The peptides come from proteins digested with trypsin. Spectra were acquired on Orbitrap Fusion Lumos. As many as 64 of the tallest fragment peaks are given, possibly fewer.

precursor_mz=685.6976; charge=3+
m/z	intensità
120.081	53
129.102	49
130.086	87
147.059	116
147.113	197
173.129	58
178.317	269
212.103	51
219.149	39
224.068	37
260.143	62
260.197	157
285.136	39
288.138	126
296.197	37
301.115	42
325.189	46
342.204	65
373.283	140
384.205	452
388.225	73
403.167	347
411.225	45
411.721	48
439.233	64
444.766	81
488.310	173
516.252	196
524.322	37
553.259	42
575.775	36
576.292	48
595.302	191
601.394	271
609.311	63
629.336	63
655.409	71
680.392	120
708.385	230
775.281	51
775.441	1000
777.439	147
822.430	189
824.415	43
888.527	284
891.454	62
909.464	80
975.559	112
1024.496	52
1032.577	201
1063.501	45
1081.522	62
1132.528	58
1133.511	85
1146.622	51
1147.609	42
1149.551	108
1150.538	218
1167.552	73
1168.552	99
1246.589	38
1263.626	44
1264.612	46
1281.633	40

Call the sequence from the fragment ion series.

The precursor at m/z 685.6976 with charge 3+ has a neutral mass of 2054.071 Da.

y-ion series, C-terminus onward, starting at 19.018 (water plus a proton):
y1 147.113: +128.095 = K
y2 260.197: +113.084 = L/I
y3 373.283: +113.086 = L/I
y4 488.310: +115.027 = D
y5 601.394: +113.084 = L/I
y6 775.441: +174.047 = C(+71.04)
y7 888.527: +113.086 = L/I
y8 975.559: +87.032 = S
y9 1032.577: +57.018 = G
y10 1146.622: +114.045 = N
From the last y ion to the whole peptide (MH+): 908.46 = a gap of unknown composition

Take a proton (1.007) as the start and read the b series from the N-terminus:
b? 384.205: +383.198 = a gap of unknown composition
b? 595.302: +211.097 = a gap (could be N + P, in either order)
b? 708.385: +113.083 = L/I
b? 822.430: +114.045 = N
b? 909.464: +87.034 = S
b? 1167.552: +258.088 = a mass that would fit E + E

Sequence with mass gaps: (383.198 Da)(211.097 Da)LNSNGSLC(+71.04)LDLLK. Any L could be I.

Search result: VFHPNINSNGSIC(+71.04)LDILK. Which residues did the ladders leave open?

VFH weighs 383.196, for the gap of 383.198.
PN weighs 211.096, for the gap of 211.097.
Whole peptide: calculated 2054.062 Da, measured 2054.071.

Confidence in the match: firm
Fragment annotation:
y6: 775.441
b3: 384.205
C(+71.04)LD internal: 403.167
y7: 888.527
y5: 601.394
b6: 708.385
b11-NH3: 1150.538
y9: 1032.577
y1: 147.113
IC(+71.04)LD internal: 516.252
b5: 595.302
b7: 822.430
y4: 488.310
y2: 260.197
y3: 373.283
IC(+71.04) internal: 288.138
a6: 680.392
y8: 975.559
b11-H2O: 1149.551
b11 isotope: 1168.552
y1-NH3: 130.086
y7^2+: 444.766
b8: 909.464
b11: 1167.552
y6^2+: 388.225
LDI internal: 342.204
PNIN internal: 439.233
b8-H2O: 891.454
IC(+71.04)-CO internal: 260.143
imm(F): 120.081
PN internal: 212.103
y10: 1146.622
y1-H2O: 129.102
b7^2+: 411.721
PNI internal: 325.189
b10-NH3: 1063.501
b12-NH3: 1263.626
a2: 219.149
FH internal: 285.136
b11-NH3^2+: 575.775